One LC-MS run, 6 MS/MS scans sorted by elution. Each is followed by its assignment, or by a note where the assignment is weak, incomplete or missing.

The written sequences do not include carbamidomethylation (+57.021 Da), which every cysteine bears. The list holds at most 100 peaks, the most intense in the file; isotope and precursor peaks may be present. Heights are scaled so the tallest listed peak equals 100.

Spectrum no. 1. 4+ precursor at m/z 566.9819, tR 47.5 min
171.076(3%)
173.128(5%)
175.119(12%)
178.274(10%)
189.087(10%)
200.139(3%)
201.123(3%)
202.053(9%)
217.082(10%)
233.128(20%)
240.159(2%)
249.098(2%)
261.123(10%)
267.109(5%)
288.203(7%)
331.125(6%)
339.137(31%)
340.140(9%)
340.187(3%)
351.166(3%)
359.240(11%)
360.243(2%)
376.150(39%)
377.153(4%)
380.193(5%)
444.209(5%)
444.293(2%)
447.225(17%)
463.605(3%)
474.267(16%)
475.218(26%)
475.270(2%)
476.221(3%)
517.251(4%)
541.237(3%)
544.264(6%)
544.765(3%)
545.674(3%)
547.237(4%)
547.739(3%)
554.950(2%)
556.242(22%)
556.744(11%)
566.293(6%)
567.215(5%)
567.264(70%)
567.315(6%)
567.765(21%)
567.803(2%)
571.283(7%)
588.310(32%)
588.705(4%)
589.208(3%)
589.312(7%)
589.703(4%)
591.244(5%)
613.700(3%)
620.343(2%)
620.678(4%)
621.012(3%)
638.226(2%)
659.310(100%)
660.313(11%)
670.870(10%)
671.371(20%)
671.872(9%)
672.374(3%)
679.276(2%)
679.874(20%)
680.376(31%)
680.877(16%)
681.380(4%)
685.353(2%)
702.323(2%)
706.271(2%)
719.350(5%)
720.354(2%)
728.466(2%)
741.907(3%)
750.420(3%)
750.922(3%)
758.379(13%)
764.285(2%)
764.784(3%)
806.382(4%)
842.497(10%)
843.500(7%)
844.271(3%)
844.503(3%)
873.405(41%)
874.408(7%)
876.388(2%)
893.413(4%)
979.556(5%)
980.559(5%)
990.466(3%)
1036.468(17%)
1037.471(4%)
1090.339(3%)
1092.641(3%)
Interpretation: SENLM[Oxidation]DTTMDPPSSMNDALR, carrying an aluminium ion in place of three protons (+23.958 Da) at an undetermined site
Reliability: probable, 90%
Peak assignments:
mz,ion
376.150,int. LM[Oxidation]D
588.310,y5
474.267,y4
175.119,y1
359.240,y3
189.087,a2
217.082,b2
589.312,y5 13C
288.203,y2
571.283,y5-17
544.264,y10^2
331.125,b3
444.209,b4
591.244,b5
719.350,y6
806.382,y7
893.413,y8
377.153,int. LM[Oxidation]D 13C
544.765,y10^2 13C
990.466,y9
679.276,y12^2
706.271,b6
475.270,y4 13C
876.388,y8-17
360.243,y3 13C
720.354,y6 13C
702.323,y6-17

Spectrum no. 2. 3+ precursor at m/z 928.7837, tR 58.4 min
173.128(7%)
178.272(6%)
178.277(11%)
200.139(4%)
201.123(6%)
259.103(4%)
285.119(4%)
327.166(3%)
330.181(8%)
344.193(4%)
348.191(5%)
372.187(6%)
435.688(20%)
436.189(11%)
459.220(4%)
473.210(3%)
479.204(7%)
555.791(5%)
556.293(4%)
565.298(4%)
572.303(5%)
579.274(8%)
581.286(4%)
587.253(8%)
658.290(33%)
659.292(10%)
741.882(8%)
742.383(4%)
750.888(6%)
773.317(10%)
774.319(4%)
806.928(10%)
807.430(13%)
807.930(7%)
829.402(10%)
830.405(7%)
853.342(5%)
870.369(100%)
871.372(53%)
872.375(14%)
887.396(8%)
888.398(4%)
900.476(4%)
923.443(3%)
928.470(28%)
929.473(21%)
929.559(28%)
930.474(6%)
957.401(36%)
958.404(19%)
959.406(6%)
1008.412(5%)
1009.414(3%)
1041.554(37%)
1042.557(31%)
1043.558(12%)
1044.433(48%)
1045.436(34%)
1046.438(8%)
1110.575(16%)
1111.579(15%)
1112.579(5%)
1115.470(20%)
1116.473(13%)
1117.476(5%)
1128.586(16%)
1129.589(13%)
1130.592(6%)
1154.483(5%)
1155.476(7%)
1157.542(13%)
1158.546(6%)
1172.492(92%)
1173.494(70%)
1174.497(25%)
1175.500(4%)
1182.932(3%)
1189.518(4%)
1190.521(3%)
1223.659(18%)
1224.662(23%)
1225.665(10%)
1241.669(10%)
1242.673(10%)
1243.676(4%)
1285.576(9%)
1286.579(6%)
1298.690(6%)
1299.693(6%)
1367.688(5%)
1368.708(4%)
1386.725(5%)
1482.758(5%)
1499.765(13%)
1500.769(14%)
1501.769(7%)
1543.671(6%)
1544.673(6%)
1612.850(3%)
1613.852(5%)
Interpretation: unknown

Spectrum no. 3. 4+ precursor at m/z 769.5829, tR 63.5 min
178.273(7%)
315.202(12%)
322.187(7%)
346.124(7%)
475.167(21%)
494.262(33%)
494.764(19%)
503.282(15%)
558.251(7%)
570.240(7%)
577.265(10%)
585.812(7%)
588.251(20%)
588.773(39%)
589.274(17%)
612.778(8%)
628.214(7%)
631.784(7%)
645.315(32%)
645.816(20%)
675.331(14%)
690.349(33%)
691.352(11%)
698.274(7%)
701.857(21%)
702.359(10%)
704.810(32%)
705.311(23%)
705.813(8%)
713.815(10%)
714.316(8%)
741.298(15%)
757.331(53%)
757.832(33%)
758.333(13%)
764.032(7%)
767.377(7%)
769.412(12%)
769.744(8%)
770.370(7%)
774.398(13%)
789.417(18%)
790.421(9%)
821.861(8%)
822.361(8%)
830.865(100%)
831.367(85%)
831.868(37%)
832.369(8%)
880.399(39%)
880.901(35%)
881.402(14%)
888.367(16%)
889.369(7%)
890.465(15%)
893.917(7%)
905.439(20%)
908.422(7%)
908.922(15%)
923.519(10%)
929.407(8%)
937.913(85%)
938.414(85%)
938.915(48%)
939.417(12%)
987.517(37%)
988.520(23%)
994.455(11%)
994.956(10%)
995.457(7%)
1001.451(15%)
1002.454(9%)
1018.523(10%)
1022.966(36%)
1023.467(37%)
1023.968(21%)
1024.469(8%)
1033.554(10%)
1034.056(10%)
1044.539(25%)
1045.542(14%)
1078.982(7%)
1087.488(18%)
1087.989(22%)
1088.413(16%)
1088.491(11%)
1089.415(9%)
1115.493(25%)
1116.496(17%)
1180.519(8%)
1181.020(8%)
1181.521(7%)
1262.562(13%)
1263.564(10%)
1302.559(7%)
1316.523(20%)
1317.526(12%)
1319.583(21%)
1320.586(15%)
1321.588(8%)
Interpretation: EGNTANEGEEGLDVFSW[Oxidation]TEEEEREFR
Reliability: probable, 90%
Monoisotopic mass: 3074.3013 Da; Explained intensity: 55%
Peak assignments:
mz,ion
830.865,y12^2
831.367,y12^2 13C
938.414,y14^2 13C
937.913,y14^2
757.331,y11^2
938.915,y14^2 13C2
880.399,y13^2
831.868,y12^2 13C2
1023.467,y16^2 13C
1022.966,y16^2
880.901,y13^2 13C
757.832,y11^2 13C
704.810,y10-18^2
705.311,y10-18^2 13C
1087.989,y17^2 13C
1023.968,y16^2 13C2
1316.523,b13
1087.488,y17^2
1088.413,b11
881.402,y13^2 13C2
758.333,y11^2 13C2
939.417,y14^2 13C3
1317.526,b13 13C
994.455,y7
1088.491,y17^2 13C2
713.815,y10^2
1089.415,b11 13C
612.778,y9^2
929.407,y14-17^2
1024.469,y16^2 13C3
822.361,y12-18^2 13C
832.369,y12^2 13C3
705.813,y10-18^2 13C2
1181.020,y19^2 13C
821.861,y12-18^2
714.316,y10^2 13C
1180.519,y19^2
995.457,y7 13C
1078.982,y17-17^2
1181.521,y19^2 13C2
322.187,y2
698.274,b7-18

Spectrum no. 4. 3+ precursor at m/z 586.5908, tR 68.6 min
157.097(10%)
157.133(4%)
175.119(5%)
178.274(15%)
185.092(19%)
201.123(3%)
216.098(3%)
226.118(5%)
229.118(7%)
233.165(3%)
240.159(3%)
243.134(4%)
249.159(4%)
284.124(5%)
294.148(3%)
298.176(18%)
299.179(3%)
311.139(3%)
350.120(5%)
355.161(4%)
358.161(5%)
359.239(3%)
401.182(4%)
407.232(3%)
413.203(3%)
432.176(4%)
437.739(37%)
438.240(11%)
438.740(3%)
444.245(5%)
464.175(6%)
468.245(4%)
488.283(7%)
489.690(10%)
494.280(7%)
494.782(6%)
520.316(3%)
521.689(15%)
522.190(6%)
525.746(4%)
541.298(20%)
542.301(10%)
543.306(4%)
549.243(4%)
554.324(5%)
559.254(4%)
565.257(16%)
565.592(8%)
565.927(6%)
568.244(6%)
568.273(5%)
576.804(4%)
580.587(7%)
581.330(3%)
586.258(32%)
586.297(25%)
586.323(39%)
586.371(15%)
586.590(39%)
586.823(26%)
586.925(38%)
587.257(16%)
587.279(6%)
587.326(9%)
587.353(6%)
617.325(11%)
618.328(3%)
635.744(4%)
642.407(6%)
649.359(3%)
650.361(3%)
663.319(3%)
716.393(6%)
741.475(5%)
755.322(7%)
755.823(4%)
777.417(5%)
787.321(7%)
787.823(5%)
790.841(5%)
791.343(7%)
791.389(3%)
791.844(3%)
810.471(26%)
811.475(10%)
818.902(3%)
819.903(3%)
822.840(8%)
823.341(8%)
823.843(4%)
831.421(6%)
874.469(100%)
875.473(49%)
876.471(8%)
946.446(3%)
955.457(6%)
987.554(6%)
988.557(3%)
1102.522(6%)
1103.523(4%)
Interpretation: LADM[Oxidation]VDIDDVEEALR with a calcium ion in place of two protons (+37.947 Da); the site is not settled
Reliability: possible, 40%
Peak assignments:
mz,ion
586.590,precursor^3
586.925,precursor^3 13C
587.257,precursor^3 13C2
565.257,precursor-64^3
617.325,y5
565.592,precursor-64^3 13C
822.840,y14^2
823.341,y14^2 13C
755.322,y13-64^2
791.343,y14-64^2 13C
580.587,precursor-18^3
488.283,y4
787.321,y13^2
716.393,y6
831.421,y7
565.927,precursor-64^3 13C2
787.823,y13^2 13C
175.119,y1
790.841,y14-64^2
823.843,y14^2 13C2
755.823,y13-64^2 13C
157.133,a2
791.844,y14-64^2 13C2
359.239,y3
946.446,y8
618.328,y5 13C

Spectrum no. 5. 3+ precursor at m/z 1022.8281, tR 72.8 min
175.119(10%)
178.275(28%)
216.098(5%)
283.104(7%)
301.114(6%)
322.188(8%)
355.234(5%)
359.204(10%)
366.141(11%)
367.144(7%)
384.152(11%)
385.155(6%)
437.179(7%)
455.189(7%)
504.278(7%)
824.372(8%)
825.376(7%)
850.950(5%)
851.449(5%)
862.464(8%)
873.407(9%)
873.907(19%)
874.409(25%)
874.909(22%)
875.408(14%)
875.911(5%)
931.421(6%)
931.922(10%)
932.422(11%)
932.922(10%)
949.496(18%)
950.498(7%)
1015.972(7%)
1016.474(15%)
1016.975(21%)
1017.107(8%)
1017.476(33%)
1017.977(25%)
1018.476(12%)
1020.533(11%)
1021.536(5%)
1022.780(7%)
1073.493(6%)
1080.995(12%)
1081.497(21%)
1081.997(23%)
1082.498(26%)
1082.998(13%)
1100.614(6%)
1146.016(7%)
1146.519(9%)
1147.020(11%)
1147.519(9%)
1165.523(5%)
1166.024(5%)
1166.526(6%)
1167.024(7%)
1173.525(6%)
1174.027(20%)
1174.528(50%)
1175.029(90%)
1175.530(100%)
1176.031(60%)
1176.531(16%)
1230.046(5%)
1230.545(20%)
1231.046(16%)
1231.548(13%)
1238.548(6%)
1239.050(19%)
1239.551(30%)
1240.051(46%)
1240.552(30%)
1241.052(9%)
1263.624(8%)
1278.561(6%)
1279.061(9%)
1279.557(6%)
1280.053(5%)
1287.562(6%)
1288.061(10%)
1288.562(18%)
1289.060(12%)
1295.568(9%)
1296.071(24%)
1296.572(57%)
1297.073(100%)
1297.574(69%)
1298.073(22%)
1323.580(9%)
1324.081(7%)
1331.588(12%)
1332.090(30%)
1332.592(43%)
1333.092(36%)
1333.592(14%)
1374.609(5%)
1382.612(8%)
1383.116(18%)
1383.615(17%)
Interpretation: LFQASTMDAASQDPIGGLN[Deamidated]QASGTSLSEIR
Reliability: likely, 75%
Next best: LFQASTMDAASQDPIGGLNQ[Deamidated]ASGTSLSEIR [unlikely, 10%]
Localization is not certain.
Peak assignments, assuming the first:
mz,ion
949.496,y9
1020.533,y10
175.119,y1
862.464,y8
1263.624,y12
950.498,y9 13C
504.278,y4
851.449,y17^2 13C
1021.536,y10 13C
850.950,y17^2

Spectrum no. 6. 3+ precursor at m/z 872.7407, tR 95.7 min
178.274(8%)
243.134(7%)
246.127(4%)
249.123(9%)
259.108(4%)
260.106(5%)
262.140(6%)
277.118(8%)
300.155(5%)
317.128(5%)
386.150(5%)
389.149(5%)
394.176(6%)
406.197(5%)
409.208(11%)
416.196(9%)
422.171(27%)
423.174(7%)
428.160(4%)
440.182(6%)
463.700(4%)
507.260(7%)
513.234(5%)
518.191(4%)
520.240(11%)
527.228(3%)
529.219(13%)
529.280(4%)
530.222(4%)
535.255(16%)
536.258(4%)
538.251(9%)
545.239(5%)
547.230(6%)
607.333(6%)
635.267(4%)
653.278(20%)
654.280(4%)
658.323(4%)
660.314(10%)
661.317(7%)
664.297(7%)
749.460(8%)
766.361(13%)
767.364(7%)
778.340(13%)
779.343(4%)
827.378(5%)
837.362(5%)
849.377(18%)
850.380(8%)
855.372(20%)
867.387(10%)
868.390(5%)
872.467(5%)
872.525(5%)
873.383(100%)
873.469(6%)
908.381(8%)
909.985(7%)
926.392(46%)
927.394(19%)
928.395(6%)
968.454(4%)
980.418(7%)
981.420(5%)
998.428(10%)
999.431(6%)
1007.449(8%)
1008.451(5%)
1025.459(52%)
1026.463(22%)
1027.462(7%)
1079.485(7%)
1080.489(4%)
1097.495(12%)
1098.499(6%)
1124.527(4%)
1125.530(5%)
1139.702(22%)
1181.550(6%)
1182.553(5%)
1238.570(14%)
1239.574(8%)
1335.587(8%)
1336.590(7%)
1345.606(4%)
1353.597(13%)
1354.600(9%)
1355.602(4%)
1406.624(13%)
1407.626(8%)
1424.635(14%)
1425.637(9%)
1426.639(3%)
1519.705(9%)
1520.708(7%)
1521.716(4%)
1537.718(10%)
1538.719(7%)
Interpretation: unidentified

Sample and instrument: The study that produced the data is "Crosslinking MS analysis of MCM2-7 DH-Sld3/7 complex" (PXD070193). Sample from Saccharomyces cerevisiae. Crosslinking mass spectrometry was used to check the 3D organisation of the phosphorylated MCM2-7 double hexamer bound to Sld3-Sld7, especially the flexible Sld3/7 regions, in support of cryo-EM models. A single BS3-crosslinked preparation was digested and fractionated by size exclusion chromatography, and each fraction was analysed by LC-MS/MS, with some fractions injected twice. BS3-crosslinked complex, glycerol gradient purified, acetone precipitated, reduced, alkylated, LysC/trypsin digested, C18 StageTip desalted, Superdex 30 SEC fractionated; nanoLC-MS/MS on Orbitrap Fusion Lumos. Digested with trypsin. Instrument = Orbitrap Fusion Lumos.